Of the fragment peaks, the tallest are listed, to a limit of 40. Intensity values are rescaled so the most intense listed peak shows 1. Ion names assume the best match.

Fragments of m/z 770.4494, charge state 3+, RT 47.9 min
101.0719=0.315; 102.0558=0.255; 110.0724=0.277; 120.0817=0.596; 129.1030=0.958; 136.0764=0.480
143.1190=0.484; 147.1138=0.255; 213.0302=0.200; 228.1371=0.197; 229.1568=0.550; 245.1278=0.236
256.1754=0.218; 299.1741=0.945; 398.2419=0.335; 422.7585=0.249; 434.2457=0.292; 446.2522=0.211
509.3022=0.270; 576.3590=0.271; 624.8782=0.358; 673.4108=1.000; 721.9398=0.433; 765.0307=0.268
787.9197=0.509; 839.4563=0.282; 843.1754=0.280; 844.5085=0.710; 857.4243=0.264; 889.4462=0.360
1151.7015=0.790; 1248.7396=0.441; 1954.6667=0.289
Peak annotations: 101.07 immonium Q | 120.08 immonium F | 143.12 a2 | 228.14 int(QV) | 245.13 int(PF) | 299.17 b3 | 398.24 b4 | 422.76 y8²⁺ | 576.36 y11²⁺ | 624.88 y12²⁺ | 673.41 y13²⁺ | 721.94 y14²⁺ | 844.51 y8 | 1151.70 y11 | 1248.74 y12
Proposed peptide: GIQVQPFPPPPPPIPAVFLAAR
Confidence in the match: highly likely, 90%
Modifications: none
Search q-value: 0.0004
Protein: ATPase/GTPase, AAA15 family (SAMN02745219_01149, A0A1M6E8P8)
Location: 165-186
Precursor neutral mass: 2308.326 Da
Stretches of unproven order: G1-Q3, Q5-P8, P12-I14, P15-R22

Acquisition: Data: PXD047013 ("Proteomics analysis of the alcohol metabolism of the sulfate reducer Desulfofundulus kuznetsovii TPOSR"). The sample was sourced from Desulfofundulus sp. TPOSR. The sample: strain: TPOSR (DSM 110707); genome: GCF_011393055.1; material: cells; treatment: lactate (20 mM) as electron donor; time: mid-exponential phase. The protease here was trypsin. Tandem mass spectra were obtained on Orbitrap Exploris 480 by means of HCD fragmentation.